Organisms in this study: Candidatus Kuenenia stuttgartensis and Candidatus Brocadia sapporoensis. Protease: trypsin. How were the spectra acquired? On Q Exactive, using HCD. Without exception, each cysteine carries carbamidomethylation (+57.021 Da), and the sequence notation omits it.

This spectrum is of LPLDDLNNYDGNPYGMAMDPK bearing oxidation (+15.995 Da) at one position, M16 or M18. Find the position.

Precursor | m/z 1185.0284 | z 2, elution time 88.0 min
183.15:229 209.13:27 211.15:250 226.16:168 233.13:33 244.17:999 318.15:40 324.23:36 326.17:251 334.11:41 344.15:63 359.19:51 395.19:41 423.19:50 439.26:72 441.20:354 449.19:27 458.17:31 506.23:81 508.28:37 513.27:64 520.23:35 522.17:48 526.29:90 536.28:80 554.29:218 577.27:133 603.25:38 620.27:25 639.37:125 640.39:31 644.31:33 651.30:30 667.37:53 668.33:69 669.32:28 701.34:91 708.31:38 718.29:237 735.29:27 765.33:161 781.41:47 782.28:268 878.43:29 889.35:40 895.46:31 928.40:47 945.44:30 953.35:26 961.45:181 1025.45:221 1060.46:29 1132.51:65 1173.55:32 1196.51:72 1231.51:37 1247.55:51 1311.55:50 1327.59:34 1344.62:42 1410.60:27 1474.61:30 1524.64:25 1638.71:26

y4 at 506.23 and y5 at 577.27 can be explained by M18 but not by M16. The modification sits at M18, so the peptide is LPLDDLNNYDGNPYGMAM[Oxidation]DPK.

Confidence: very high, 99%
Assigned peaks:
y2: 244.17
int(PLDD): 441.20
int(PLD): 326.17
b2: 211.15
a2: 183.15
y9: 1025.45
b5: 554.29
y9-64: 961.45
y2-18: 226.16
y7: 765.33
y5: 577.27
a6: 639.37
y7-64: 701.34
a5: 526.29
y4: 506.23
b5-18: 536.28
b4: 439.26
y11: 1196.51
int(PLDDLN): 668.33
y11-64: 1132.51
y5-64: 513.27
int(LDD): 344.15
b6: 667.37
y3: 359.19
y12-64: 1247.55
y12: 1311.55
y8: 928.40
b7: 781.41
b12: 1344.62
int(AM[Oxidation]D): 334.11
int(PYG): 318.15
y6: 708.31
b3: 324.23
int(PYGMA): 520.23
b12-17: 1327.59
y6-64: 644.31
b10: 1173.55
b8: 895.46
y13: 1474.61
b8-17: 878.43
int(PYGM): 449.19
y13-64: 1410.60
y14-64: 1524.64